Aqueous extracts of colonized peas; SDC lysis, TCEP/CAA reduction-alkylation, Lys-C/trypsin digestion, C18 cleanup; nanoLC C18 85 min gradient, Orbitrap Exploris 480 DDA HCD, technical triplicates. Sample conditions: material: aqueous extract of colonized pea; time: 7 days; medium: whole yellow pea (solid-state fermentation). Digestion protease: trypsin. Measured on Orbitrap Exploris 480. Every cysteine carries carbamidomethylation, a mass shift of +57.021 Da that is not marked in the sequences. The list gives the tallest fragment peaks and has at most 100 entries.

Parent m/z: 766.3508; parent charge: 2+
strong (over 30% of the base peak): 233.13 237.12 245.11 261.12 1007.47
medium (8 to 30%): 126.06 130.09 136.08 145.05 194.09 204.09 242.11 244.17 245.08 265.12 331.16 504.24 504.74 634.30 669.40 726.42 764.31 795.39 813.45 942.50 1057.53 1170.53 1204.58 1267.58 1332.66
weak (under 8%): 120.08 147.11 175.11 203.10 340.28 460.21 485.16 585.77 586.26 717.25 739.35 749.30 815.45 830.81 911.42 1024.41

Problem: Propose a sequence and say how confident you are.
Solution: TYPYPDGYTTEPK
Match probability: 0.99
Alternative assignments: none

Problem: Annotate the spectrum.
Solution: 1007.47: y9, 237.12: a2, 136.08: imm Y, 1267.58: y11, 795.39: y7, 265.12: b2, 504.24: y9^2, 1170.53: y10, 244.17: y2, 130.09: y1-NH3, 634.30: y11^2, 585.77: y10^2, 147.11: y1

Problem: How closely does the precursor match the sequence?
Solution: The calculated m/z is 766.3512, so the error is -0.5 ppm.